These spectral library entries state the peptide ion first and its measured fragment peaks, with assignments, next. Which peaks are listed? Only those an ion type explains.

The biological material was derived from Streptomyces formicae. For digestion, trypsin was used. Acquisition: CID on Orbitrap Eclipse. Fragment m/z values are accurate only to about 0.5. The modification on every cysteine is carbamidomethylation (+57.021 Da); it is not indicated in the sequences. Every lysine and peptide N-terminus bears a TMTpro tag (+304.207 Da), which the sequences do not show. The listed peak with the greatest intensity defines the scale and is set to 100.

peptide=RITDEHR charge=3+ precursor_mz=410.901
175.03[27] "y1"
312.14[62] "y2"
395.73[70] "b4^2+"
405.01[71] "parent-18^3+"
441.20[23] "y3"
442.16[4] "y3 isotope"
460.21[100] "b5^2+"
528.78[89] "b6^2+"
657.23[2] "y5"
Probability: 98%

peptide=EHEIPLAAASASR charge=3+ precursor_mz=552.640
286.12[3] "b2^2+"
350.66[47] "b3^2+"
407.24[75] "b4^2+"
420.24[7] "y4"
422.32[100] "y9^2+"
478.77[4] "y10^2+"
491.26[7] "y5"
492.16[2] "y5 isotope"
512.15[22] "b6^2+"
562.28[13] "y6"
583.32[7] "b8^2+"
618.79[7] "b9^2+"
633.31[15] "y7"
634.33[4] "y7 isotope"
700.32[6] "b3"
701.22[1] "b3 isotope"
746.42[4] "y8"
747.52[2] "y8 isotope"
813.48[49] "b4"
814.43[15] "b4 isotope"
843.45[61] "y9"
844.45[22] "y9 isotope"
956.56[2] "y10"
Probability: 99%

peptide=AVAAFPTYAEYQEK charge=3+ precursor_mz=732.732
451.31[100] "y1"
452.24[24] "y1 isotope"
562.27[30] "y2-18"
580.39[87] "y2"
581.42[37] "y2 isotope"
617.28[15] "b4"
663.36[39] "b10^2+"
668.48[76] "y8^2+"
708.45[66] "y3"
709.38[32] "y3 isotope"
764.45[84] "b5"
765.41[48] "b5 isotope"
871.49[22] "y4"
873.89[71] "b13^2+"
962.51[12] "b7"
1000.48[15] "y5"
1125.57[14] "b8"
1126.63[11] "b8 isotope"
Probability: 99%